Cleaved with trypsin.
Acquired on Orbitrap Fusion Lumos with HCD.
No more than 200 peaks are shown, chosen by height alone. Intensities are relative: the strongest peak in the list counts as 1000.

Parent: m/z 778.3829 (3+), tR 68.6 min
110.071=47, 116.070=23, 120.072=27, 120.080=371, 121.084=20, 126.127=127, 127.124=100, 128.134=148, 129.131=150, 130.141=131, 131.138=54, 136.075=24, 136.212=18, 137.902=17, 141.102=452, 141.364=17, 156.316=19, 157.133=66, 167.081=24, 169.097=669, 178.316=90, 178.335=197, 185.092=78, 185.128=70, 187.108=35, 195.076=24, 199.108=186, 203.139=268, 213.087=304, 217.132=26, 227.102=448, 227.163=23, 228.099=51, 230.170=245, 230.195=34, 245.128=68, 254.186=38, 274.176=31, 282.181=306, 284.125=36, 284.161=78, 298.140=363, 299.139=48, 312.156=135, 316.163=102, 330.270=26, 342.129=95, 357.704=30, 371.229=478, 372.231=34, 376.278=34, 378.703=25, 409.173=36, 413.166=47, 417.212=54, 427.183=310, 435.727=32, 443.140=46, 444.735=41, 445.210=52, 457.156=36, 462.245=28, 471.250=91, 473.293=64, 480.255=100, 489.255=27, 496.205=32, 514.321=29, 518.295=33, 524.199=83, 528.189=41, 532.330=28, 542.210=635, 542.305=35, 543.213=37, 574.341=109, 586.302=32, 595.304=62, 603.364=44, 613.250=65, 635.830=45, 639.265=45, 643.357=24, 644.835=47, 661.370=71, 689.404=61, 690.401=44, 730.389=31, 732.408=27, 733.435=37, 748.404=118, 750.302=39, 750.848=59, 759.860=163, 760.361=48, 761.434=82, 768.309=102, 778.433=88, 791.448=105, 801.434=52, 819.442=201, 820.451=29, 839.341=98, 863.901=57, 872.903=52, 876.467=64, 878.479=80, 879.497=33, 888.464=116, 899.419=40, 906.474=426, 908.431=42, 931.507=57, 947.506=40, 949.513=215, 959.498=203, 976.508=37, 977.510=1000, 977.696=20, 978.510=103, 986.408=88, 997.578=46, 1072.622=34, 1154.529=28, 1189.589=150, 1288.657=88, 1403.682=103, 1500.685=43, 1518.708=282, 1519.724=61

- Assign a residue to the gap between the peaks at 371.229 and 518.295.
  The spacing comes out at 147.066. That corresponds to phenylalanine (F), residue mass 147.068.

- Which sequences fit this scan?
  TDK(tmt)SSASAPDVDDPEAFPALA
Estimated confidence: 99%
Runners-up: n/a

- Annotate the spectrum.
  * 120.080 = imm F
* 121.084 = imm F isotope
* 126.127 = tag reporter
* 127.124 = tag reporter
* 128.134 = tag reporter
* 129.131 = tag reporter
* 130.141 = tag reporter
* 131.138 = tag reporter
* 185.128 = y2-H2O
* 203.139 = y2
* 230.170 = intact tag
* 274.176 = y3
* 282.181 = internal PAL
* 284.125 = internal APD
* 298.140 = internal PEA
* 312.156 = internal PDV
* 316.163 = internal AFP
* 342.129 = internal DPE
* 371.229 = y4
* 372.231 = y4 isotope
* 413.166 = internal DPEA
* 427.183 = internal PDVD
* 444.735 = b7-H2O++
* 445.210 = internal PEAF
* 457.156 = internal DDPE
* 480.255 = b8-H2O++
* 489.255 = b8++
* 514.321 = internal K(tmt)SS-H2O
* 518.295 = y5
* 532.330 = internal K(tmt)SS
* 542.210 = internal PDVDD
* 543.213 = internal PDVDD isotope
* 574.341 = b3
* 595.304 = b10++
* 603.364 = internal K(tmt)SSA
* 635.830 = b11-H2O++
* 639.265 = internal PDVDDP
* 643.357 = b4-H2O
* 644.835 = b11++
* 661.370 = b4
* 730.389 = b5-H2O
* 748.404 = b5
* 750.848 = b13-H2O++
* 759.860 = b13++
* 760.361 = b13++ isotope
* 791.448 = a6
* 801.434 = b6-H2O
* 819.442 = b6
* 820.451 = b6 isotope
* 863.901 = b15-H2O++
* 872.903 = b15++
* 878.479 = a7
* 888.464 = b7-H2O
* 899.419 = b16-H2O++
* 906.474 = b7
* 908.431 = b16++
* 949.513 = a8
* 959.498 = b8-H2O
* 977.510 = b8
* 978.510 = b8 isotope
* 1189.589 = b10
* 1288.657 = b11
* 1403.682 = b12
* 1518.708 = b13
* 1519.724 = b13 isotope

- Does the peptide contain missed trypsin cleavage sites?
  Cleavage did not occur after K3; the total is 1.

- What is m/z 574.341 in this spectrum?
  It is b3 at m/z 574.341: the first 3 residues (TDK), charge 1+.

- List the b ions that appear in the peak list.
  b3, b4, b5, b6, b7, b8, b10, b11, b12, b13, b15 and b16.

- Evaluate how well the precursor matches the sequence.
  The computed m/z is 778.3831; the error is therefore -0.2 ppm.